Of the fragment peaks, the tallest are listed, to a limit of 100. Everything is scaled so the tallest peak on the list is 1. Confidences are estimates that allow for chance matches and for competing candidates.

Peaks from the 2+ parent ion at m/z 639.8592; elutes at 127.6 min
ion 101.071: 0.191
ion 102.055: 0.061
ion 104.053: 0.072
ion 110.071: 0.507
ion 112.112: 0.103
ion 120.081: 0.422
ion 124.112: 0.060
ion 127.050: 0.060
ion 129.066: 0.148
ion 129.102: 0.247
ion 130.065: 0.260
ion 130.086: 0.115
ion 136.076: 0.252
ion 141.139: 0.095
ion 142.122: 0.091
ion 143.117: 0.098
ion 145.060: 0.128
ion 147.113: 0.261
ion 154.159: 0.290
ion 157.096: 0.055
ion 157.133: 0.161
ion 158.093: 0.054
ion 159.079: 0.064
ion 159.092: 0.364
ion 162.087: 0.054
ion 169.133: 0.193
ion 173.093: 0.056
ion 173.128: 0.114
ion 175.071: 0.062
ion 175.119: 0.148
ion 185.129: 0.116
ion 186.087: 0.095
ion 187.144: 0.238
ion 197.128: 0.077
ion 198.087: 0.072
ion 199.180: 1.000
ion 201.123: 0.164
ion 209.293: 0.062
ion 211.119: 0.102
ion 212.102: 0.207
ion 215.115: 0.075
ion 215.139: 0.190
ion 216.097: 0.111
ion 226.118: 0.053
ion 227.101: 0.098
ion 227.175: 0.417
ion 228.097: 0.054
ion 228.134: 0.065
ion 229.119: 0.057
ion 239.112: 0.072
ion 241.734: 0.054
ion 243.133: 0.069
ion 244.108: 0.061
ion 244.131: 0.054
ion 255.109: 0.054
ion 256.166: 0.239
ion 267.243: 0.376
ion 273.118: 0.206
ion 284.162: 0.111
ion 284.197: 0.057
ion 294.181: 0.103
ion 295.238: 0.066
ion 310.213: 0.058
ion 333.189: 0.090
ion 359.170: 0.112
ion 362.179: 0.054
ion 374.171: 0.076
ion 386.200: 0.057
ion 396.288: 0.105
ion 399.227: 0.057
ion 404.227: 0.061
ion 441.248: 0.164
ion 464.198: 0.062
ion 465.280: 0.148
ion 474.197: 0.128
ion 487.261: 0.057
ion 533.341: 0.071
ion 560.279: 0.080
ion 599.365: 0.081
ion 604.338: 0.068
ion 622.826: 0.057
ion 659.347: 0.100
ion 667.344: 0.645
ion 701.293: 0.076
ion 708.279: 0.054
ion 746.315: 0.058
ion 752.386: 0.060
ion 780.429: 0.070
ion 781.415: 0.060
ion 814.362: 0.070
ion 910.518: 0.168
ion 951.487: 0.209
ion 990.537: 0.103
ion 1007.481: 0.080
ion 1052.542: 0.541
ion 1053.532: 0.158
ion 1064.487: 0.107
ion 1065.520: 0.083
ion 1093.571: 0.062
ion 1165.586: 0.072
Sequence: LLTGNLPEFFK
Chance of being right: 0.99
Next best: none
PTMs: none
Chemical formula: C62H95N13O16
Theoretical neutral mass: 1277.7020 Da
Precursor error: +1.5 ppm
Matched intensity: 34%
Cleavages seen: 7 of 10
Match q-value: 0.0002
Neutral mass: 1277.704 Da
Ions assigned: 147.113 -> y1+ +K, 294.181 -> y2+ +F, 441.248 -> y3+ +F, 667.344 -> y5+ +PE, 780.429 -> y6+ +L, 951.487 -> y8+ +GN, 1052.542 -> y9+ +T, 227.175 -> b2+ +LL, 129.102 -> y1-H2O+, 130.086 -> y1-NH3+, 310.213 -> b3-H2O+, 199.180 -> a2+, 255.109 -> int. TGN-H2O, 273.118 -> int. TGN, 374.171 -> int. PEF, 386.200 -> int. LTGN, 102.055 -> imm(E), 120.081 -> imm(F)

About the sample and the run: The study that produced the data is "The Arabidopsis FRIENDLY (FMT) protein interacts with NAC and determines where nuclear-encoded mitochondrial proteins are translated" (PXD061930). The material is from Arabidopsis thaliana. Conditions of this sample: material: seedlings; time: 8 days growth, 6 h biotin labelling; medium: liquid medium; extract: streptavidin-purified biotinylated proteins, on-bead trypsin digest. Protein digestion was performed with trypsin. Instrument = Q Exactive Plus.